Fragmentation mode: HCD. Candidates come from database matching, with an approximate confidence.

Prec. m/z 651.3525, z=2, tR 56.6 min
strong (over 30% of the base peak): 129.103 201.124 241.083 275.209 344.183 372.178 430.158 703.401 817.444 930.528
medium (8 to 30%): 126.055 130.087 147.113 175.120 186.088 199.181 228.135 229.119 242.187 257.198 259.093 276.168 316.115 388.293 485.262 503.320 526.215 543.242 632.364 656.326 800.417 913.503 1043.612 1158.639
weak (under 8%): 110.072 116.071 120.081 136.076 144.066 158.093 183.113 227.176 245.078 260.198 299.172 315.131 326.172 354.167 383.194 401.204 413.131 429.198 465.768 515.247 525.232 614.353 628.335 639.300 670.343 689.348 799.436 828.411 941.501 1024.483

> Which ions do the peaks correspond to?
y1 at 147.113; y2 at 275.209; y3 at 388.293; y4 at 503.320; y5 at 632.364; y6 at 703.401; y7 at 817.444; y8 at 930.528; y8^2 at 465.768; y9 at 1043.612; y10 at 1158.639; b1 at 144.066; b2 at 259.093; b3 at 372.178; b4 at 485.262; b6 at 670.343; y1-H2O at 129.103; y1-NH3 at 130.087; y2-H2O at 257.198; y5-H2O at 614.353; y7-H2O at 799.436; y7-NH3 at 800.417; y8-NH3 at 913.503; b2-H2O at 241.083; b3-H2O at 354.167; a1 at 116.071; a3 at 344.183; NA-CO internal at 158.093; NA internal at 186.088; LL-CO internal at 199.181; DL-CO internal at 201.124; LL internal at 227.176; LN internal at 228.135; DL internal at 229.119; IK internal at 242.187; ED internal at 245.078; LNA internal at 299.172; NAE internal at 315.131; AED internal at 316.115; AEDI internal at 429.198; NAED internal at 430.158

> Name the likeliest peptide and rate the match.
(+42.01)-TDLLNAEDIKK
Confidence: secure
Not ruled out: none close

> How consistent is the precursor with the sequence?
The theoretical m/z is 651.3510, which gives an error of +2.3 ppm.

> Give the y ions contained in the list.
y1, y2, y3, y4, y5, y6, y7, y8, y9 and y10.

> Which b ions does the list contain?
b1, b2, b3, b4 and b6.